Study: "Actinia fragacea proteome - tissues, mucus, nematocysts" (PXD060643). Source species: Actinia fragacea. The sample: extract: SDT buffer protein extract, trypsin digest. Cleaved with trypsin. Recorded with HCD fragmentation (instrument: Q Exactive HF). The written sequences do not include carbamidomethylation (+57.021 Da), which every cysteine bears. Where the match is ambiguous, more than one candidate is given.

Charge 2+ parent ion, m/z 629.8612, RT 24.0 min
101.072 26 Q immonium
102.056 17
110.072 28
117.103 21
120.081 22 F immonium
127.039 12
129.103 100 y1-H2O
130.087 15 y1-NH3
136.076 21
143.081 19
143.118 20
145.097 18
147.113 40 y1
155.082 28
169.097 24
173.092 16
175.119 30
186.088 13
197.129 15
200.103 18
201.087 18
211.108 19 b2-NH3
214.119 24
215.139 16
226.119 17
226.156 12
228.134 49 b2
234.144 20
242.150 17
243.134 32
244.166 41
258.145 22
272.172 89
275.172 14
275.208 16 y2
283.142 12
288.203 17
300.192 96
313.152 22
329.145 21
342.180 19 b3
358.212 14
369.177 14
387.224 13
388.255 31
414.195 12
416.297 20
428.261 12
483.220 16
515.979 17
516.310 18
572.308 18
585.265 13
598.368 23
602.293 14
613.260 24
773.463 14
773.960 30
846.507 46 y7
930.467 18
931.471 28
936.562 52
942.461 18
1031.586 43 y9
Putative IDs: {"VQNAPFIVDKK": 0.99}
Molecular formula: C58H95N15O16
Theoretical neutral mass: 1257.7081 Da
Mass error: -0.2 ppm
Explained intensity: 25%
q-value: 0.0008
Protein match: Uncharacterized protein LOC116294985 (LOC116294985, A0A6P8I0Y9)
Observed mass: 1257.708 Da